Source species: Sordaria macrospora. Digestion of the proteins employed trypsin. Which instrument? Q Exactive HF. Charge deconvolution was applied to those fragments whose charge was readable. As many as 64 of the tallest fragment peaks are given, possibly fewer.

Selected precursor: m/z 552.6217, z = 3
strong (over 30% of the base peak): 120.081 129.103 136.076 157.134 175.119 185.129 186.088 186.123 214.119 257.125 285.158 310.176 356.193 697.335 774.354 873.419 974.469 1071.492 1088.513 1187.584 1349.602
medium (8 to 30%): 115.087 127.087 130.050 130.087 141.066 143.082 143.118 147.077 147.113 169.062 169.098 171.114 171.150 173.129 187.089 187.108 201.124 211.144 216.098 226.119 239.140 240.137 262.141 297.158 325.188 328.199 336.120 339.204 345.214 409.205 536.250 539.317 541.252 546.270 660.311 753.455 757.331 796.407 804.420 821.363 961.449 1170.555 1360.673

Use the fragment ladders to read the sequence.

Precursor m/z 552.6217 at 3+ works out to 1654.843 Da neutral mass.

y series, read from the C-terminus, beginning at water plus a proton (19.018):
y1 147.113: +128.095 = K
y2 262.141: +115.028 = D
y3 409.205: +147.064 = F
y4 546.270: +137.065 = H
y5 660.311: +114.041 = N
y6 774.354: +114.043 = N
y7 873.419: +99.065 = V
y8 974.469: +101.050 = T
y9 1088.513: +114.044 = N
y10 1187.584: +99.071 = V
Mass difference, last y ion to MH+: 468.27 = an open gap

These steps get as far as (468.27 Da)VNTVNNHFDK, leaving the gaps open.

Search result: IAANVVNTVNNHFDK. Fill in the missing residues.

468.27 Da is IAANV, whose residues add up to 468.270.
Its calculated mass is 1654.843 Da, and the precursor gives 1654.843.

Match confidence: secure, 99%
Fragment assignments: 147.113: y1 | 262.141: y2 | 409.205: y3 | 546.270: y4 | 660.311: y5 | 774.354: y6 | 873.419: y7 | 974.469: y8 | 1088.513: y9 | 1187.584: y10 | 185.129: b2 | 129.103: y1-H2O | 130.087: y1-NH3 | 757.331: y6-NH3 | 1071.492: y9-NH3 | 536.250: y9-NH3^2+ | 1170.555: y10-NH3 | 157.134: a2 | 257.125: internal-AAN | 285.158: internal-ANV | 356.193: internal-AANV | 120.081: imm F